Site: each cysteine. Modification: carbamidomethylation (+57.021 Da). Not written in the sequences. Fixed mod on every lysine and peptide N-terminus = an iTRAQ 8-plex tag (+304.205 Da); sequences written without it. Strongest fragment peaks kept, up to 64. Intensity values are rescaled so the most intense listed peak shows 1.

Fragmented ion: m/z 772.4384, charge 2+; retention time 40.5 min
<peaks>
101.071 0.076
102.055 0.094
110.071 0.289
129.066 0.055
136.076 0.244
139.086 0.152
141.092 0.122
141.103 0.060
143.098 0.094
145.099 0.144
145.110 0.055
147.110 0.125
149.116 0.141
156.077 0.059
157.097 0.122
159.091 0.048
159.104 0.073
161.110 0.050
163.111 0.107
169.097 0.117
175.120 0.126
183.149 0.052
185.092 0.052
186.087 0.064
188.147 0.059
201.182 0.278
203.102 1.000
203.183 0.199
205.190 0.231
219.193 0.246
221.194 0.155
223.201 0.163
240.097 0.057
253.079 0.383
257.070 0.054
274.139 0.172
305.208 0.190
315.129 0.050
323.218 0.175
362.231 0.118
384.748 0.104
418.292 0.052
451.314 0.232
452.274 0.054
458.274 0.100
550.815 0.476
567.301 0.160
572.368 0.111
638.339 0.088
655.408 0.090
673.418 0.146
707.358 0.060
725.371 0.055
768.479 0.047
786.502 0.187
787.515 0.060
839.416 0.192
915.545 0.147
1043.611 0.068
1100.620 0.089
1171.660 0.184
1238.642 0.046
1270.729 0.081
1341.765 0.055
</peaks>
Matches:
1. GPLTIEQGAVAPS, probability 99%
Chemical formula: C61[13C]7H114N17[15N]O22
Theoretical neutral mass: 1542.8560 Da
Error: +4.0 ppm
Matched intensity: 30%
Bond coverage: 10 of 12
Source protein: carbonyl reductase (NADPH) (C7M84_021111, A0A423SAA1)
Protein positions: 278-290
Species: Penaeus vannamei
Peptide ends: one end was not made by the enzyme
Ion assignments: 101.071 (immonium Q), 102.055 (immonium E), 185.092 (y2-H2O), 203.102 (y2), 274.139 (y3), 315.129 (internal EQG), 362.231 (b1), 572.368 (b3), 655.408 (b4-H2O), 673.418 (b4), 786.502 (b5), 915.545 (b6), 1043.611 (b7), 1100.620 (b8), 1171.660 (b9), 1270.729 (b10), 1341.765 (b11)

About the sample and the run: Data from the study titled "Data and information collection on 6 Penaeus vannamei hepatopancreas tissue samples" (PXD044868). The sample under study is from Penaeus vannamei. Sample details: material: hepatopancreas; treatment: white spot syndrome virus infection; time: 12 h post infection. The digesting enzyme was trypsin. The experiment used Q Exactive HF as its mass spectrometer.